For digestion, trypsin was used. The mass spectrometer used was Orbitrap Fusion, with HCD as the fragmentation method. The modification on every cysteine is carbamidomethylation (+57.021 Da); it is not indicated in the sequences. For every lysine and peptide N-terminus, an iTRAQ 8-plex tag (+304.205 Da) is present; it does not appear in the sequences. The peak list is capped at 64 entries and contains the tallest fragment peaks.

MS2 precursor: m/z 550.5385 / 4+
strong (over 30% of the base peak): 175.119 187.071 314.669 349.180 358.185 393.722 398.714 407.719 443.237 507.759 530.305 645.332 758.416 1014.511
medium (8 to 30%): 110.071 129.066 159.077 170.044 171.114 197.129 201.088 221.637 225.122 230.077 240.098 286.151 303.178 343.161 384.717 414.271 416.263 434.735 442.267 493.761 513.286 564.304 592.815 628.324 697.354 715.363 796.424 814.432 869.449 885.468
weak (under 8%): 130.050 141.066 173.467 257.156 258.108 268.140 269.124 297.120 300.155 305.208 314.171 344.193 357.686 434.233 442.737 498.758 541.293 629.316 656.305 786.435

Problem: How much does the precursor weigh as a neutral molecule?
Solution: 2198.125 Da, i.e. (m/z − 1.00728) × 4.

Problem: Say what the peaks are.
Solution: 175.119 -> y1 +R, 303.178 -> y2 +Q, 416.263 -> y3 +L, 530.305 -> y4 +N, 645.332 -> y5 +D, 758.416 -> y6 +I, 442.267 -> b1 +H, 221.637 -> b1^2, 257.156 -> b2^2 +A, 628.324 -> b3 +D, 314.669 -> b3^2, 715.363 -> b4 +S, 358.185 -> b4^2, 814.432 -> b5 +V, 407.719 -> b5^2, 885.468 -> b6 +A, 443.237 -> b6^2, 1014.511 -> b7 +E, 507.759 -> b7^2, 564.304 -> b8^2 +L, 592.815 -> b9^2 +G, 286.151 -> y2-NH3, 513.286 -> y4-NH3, 869.449 -> y7-NH3, 434.735 -> y7-H2O^2, 697.354 -> b4-H2O, 349.180 -> b4-H2O^2, 796.424 -> b5-H2O, 398.714 -> b5-H2O^2, 434.233 -> b6-H2O^2, 498.758 -> b7-H2O^2, 414.271 -> a1, 786.435 -> a5, 159.077 -> internal AD-CO, 171.114 -> internal VA, 187.071 -> internal AD, 201.088 -> internal AE, 230.077 -> internal DN, 240.098 -> internal EQ-H2O, 258.108 -> internal EQ, 300.155 -> internal VAE, 314.171 -> internal AEL, 343.161 -> internal IDN, 110.071 -> H immonium, 305.208 -> whole tag

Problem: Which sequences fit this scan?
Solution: HADSVAELGEQIDNLQR - very strong, 99%

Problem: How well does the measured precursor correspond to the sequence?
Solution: Error in ppm: +0.7 (calculated m/z 550.5381).

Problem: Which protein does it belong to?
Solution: Myosin-2 (MYH2, Q9TV63), residues 1200 to 1216 (shared; other genes: 42).

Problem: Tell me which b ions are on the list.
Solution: b1, b2, b3, b4, b5, b6, b7, b8 and b9.

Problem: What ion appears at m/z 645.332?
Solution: The signal at m/z 645.332 is annotated y5: the last 5 residues (DNLQR), charge 1+.